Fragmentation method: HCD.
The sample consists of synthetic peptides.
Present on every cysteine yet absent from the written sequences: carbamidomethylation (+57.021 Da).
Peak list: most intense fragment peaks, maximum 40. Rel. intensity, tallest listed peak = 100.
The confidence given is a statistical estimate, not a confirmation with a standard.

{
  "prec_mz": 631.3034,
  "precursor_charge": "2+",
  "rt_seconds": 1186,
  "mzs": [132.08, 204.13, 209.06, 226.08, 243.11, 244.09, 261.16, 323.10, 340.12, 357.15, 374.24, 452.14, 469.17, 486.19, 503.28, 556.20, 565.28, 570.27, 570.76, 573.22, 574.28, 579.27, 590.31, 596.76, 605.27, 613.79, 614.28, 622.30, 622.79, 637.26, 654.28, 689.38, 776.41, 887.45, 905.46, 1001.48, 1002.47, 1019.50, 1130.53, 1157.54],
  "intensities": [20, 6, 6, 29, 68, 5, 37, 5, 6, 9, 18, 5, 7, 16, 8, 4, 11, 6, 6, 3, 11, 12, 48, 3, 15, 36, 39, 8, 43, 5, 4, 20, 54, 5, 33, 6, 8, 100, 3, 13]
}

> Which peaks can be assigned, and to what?
204.13 = y2 +GK, 261.16 = y3 +G, 374.24 = y4 +I, 503.28 = y5 +E, 590.31 = y6 +S, 689.38 = y7 +V, 776.41 = y8 +S, 905.46 = y9 +E, 1019.50 = y10 +N, 574.28 = y11^2+ +Q, 243.11 = b2 +NQ, 357.15 = b3 +N, 486.19 = b4 +E, 573.22 = b5 +S, 887.45 = y9-H2O, 1001.48 = y10-H2O, 1002.47 = y10-NH3, 1130.53 = y11-NH3, 565.28 = y11-H2O^2+, 226.08 = b2-NH3, 340.12 = b3-NH3, 469.17 = b4-NH3, 556.20 = b5-NH3, 654.28 = b6-H2O, 622.30 = p-H2O^2+, 622.79 = p-NH3^2+, 244.09 = int. NE

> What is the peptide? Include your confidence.
NQNESVSEIGGK - 0.99

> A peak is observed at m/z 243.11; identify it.
The peak at m/z 243.11 is the ion b2, which here means the first 2 residues (NQ), charge 1+.

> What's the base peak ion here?
m/z 1019.50 is identified as y10, representing the last 10 residues (NESVSEIGGK), charge 1+.